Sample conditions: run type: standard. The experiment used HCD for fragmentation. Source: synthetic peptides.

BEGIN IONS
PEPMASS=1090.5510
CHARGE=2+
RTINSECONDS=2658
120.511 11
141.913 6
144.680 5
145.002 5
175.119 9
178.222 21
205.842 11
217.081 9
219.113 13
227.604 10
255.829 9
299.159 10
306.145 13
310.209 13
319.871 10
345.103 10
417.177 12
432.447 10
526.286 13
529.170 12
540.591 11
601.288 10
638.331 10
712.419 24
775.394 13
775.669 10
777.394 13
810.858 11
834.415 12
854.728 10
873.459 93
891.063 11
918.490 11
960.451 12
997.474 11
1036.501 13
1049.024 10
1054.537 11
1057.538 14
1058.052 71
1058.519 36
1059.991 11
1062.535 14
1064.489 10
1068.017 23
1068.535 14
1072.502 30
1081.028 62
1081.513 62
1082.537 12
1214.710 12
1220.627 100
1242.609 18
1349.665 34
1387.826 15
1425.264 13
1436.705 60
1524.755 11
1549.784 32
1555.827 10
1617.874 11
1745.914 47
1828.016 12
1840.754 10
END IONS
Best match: AFSEPVLSEPMFAEGEIKAK
Assignment confidence: 0.90
Alternatives: none in contention
Elemental formula: C99H154N22O31S | Theoretical neutral mass: 2179.0871 Da | Error: +0.2 ppm | Neutral mass: 2179.087 Da | Residues the ladder does not order: A1-F2, P5-V6, M11-K20
Interpreted peaks: y11 (1220.627); y12 +E (1349.665); y13 +S (1436.705); y14 +L (1549.784); y14²⁺ (775.394); y16 +PV (1745.914); y16²⁺ (873.459); b2 +AF (219.113); b3 +S (306.145); b9 (960.451); b10 +P (1057.538); b4-H2O (417.177); internal PVL (310.209); internal PVLSE (526.286)